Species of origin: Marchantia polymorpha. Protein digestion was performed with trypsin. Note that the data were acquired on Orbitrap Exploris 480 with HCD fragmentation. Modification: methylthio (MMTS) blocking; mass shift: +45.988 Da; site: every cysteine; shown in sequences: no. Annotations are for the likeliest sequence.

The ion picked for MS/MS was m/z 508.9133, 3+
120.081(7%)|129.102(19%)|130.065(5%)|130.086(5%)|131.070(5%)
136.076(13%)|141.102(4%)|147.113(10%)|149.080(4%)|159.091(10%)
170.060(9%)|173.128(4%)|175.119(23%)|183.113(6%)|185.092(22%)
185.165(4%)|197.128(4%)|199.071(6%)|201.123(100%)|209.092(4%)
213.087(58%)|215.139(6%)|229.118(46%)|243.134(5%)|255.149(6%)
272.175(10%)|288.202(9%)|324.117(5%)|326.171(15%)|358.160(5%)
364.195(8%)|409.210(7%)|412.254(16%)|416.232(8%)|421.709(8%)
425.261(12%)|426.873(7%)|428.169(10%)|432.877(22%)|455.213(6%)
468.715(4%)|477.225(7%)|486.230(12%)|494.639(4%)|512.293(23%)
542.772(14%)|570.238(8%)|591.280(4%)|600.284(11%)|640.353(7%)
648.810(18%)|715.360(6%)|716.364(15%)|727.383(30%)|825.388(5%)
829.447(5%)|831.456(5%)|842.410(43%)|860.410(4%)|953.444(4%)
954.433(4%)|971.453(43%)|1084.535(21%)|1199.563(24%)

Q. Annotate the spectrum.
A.
y1+ 175.119
internal PD-CO 185.092
a2+ 201.123
internal PD 213.087
internal LE-CO 215.139
b2+ 229.118
internal LE 243.134
y2+ 288.202
b3+ 326.171
internal DLE 358.160
y6++ 364.195
y7++ 421.709
y3+ 425.261
y11+++ 432.877
internal EPDL 455.213
y8-H2O++ 477.225
y8++ 486.230
y4+ 512.293
y9++ 542.772
internal PDLED 570.238
y10-H2O++ 591.280
y10++ 600.284
y5+ 640.353
y11++ 648.810
y6+ 727.383
y7-NH3+ 825.388
y7+ 842.410
y8-H2O+ 953.444
y8-NH3+ 954.433
y8+ 971.453
y9+ 1084.535
y10+ 1199.563

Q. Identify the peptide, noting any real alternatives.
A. VEPDLEDSQSHLR
Estimated probability: 0.99